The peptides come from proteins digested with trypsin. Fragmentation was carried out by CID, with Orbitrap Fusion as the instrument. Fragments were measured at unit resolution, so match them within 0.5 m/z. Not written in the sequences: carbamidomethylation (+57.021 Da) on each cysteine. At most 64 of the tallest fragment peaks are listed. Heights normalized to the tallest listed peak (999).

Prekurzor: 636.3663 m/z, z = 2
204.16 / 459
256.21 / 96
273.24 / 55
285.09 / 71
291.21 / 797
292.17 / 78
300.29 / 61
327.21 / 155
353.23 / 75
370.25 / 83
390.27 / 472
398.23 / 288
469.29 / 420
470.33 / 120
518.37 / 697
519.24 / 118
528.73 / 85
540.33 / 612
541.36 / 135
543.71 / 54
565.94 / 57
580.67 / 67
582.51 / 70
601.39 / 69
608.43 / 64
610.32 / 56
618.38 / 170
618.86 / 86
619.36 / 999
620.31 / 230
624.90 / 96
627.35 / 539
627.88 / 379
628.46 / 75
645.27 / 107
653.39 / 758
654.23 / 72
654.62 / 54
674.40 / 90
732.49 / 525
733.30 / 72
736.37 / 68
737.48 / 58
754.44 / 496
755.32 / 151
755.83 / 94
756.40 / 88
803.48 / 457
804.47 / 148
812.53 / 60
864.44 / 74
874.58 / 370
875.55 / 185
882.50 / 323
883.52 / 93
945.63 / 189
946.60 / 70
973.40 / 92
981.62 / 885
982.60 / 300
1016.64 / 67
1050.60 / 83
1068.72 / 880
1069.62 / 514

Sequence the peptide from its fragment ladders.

The precursor, m/z 636.3663 with charge state 2+, has neutral mass 1270.718 Da.

The y ions, taken from the C-terminus, build up from water plus a proton (19.018):
y2 204.16: +185.14 = a gap, perhaps A + N, or G + K/Q
y3 291.21: +87.05 = S
y4 390.27: +99.06 = V
y5 518.37: +128.10 = K/Q
y6 619.36: +100.99 = T
y7 732.49: +113.13 = L/I
y8 803.48: +70.99 = A
y9 874.58: +71.10 = A
y10 945.63: +71.05 = A
y11 1016.64: +71.01 = A
Final y -> MH+: 255.09 = a gap, perhaps R + V

b ions in order from the N-terminus, measured from a proton (1.007):
b(n) 256.21: +255.20 = a gap, perhaps R + V
b(n) 327.21: +71.00 = A
b(n) 398.23: +71.02 = A
b(n) 469.29: +71.06 = A
b(n) 540.33: +71.04 = A
b(n) 653.39: +113.06 = L/I
b(n) 754.44: +101.05 = T
b(n) 882.50: +128.06 = K/Q
b(n) 981.62: +99.12 = V
b(n) 1068.72: +87.10 = S
Mass difference, last b ion to MH+ minus H2O: 184.99 = a gap, perhaps A + N, or G + K/Q

These singly charged ions give only part of the sequence: {255.20}AAAALT(K/Q)VS{185.14}. L = Leu or Ile.

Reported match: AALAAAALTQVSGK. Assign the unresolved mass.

255.20 = AAL (calculated 255.158)
185.14 = GK (calculated 185.116)
Total: 1270.725 Da calculated, 1270.718 Da from the precursor.

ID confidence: firm, 99%
Matched peaks: 204.16: y2+ +GK, 291.21: y3+ +S, 390.27: y4+ +V, 518.37: y5+ +Q, 619.36: y6+ +T, 732.49: y7+ +L, 803.48: y8+ +A, 874.58: y9+ +A, 945.63: y10+ +A, 1016.64: y11+ +A, 256.21: b3+ +AAL, 327.21: b4+ +A, 398.23: b5+ +A, 469.29: b6+ +A, 540.33: b7+ +A, 653.39: b8+ +L, 754.44: b9+ +T, 882.50: b10+ +Q, 981.62: b11+ +V, 1068.72: b12+ +S, 273.24: y3-H2O+, 601.39: y6-H2O+, 736.37: b9-H2O+, 864.44: b10-H2O+, 1050.60: b12-H2O+, 370.25: a5+, 627.35: prec-H2O++, 470.33: b6+ M+1, 519.24: y5+ M+1, 541.36: b7+ M+1, 620.31: y6+ M+1, 654.23: b8+ M+1, 733.30: y7+ M+1, 755.32: b9+ M+1, 804.47: y8+ M+1, 875.55: y9+ M+1, 883.52: b10+ M+1, 946.60: y10+ M+1, 982.60: b11+ M+1, 1069.62: b12+ M+1